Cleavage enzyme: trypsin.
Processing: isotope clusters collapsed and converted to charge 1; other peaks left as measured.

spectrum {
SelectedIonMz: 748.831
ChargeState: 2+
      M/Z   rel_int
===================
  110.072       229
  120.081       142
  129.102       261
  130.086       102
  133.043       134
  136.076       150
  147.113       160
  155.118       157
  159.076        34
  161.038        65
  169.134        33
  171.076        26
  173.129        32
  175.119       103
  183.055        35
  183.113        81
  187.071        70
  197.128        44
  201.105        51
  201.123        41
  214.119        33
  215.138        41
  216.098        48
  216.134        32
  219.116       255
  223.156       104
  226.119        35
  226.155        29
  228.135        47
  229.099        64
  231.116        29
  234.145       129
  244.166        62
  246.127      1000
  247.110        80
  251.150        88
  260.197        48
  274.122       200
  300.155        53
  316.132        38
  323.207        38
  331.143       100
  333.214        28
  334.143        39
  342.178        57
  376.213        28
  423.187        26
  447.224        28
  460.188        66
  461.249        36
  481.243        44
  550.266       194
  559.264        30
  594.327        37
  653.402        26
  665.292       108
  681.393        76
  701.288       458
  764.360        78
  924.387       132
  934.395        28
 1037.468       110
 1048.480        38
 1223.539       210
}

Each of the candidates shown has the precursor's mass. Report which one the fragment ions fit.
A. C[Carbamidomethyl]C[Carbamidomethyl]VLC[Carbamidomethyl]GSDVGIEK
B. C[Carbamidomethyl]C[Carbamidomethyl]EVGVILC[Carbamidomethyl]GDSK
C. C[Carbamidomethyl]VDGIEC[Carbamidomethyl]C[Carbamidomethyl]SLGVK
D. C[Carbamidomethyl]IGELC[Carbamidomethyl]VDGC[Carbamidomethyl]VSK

D fits best. b and y ions matched: 1 for A, 2 for B, 1 for C and 12 for D.

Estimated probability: 99%
Annotation:
  129.102 y1-H2O
  130.086 y1-NH3
  133.043 a1
  147.113 y1
  159.076 GE-CO internal
  187.071 GE internal
  216.134 y2-H2O
  234.145 y2
  246.127 a2
  274.122 b2
  300.155 IGE internal
  331.143 b3
  333.214 y3
  460.188 b4
  550.266 y5
  665.292 y6
  764.360 y7
  924.387 y8
  1037.468 y9
  1223.539 y11